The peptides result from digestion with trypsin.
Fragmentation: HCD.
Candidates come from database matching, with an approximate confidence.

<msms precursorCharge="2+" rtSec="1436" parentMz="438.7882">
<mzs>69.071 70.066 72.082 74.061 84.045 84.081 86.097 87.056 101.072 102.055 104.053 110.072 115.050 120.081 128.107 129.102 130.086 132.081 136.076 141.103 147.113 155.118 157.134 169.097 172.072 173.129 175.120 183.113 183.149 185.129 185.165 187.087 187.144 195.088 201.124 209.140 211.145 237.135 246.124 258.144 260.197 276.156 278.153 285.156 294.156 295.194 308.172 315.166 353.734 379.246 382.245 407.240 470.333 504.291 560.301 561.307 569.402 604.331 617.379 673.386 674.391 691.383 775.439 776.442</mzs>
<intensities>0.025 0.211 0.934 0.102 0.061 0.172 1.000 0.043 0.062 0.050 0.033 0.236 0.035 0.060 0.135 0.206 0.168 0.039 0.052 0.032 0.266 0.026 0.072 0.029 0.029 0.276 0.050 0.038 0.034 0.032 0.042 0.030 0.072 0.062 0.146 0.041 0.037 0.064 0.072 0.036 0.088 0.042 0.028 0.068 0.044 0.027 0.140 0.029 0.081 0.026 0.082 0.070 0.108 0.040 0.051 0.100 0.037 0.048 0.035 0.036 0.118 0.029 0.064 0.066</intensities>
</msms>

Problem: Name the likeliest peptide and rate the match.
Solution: LGHVPILK - almost certain

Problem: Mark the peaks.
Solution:
m/z 147.11: y1
m/z 260.20: y2
m/z 470.33: y4
m/z 569.40: y5
m/z 353.73: y6++
m/z 382.25: y7++
m/z 308.17: b3
m/z 407.24: b4
m/z 504.29: b5
m/z 617.38: b6
m/z 129.10: y1-H2O
m/z 130.09: y1-NH3
m/z 379.25: a4
m/z 183.15: internal PI-CO
m/z 195.09: internal GH
m/z 209.14: internal HV-CO
m/z 211.15: internal PI
m/z 237.14: internal HV
m/z 294.16: internal GHV
m/z 70.07: imm P
m/z 72.08: imm V
m/z 84.08: imm K-NH3
m/z 86.10: imm L/I
m/z 110.07: imm H

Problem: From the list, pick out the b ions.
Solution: b3, b4, b5 and b6.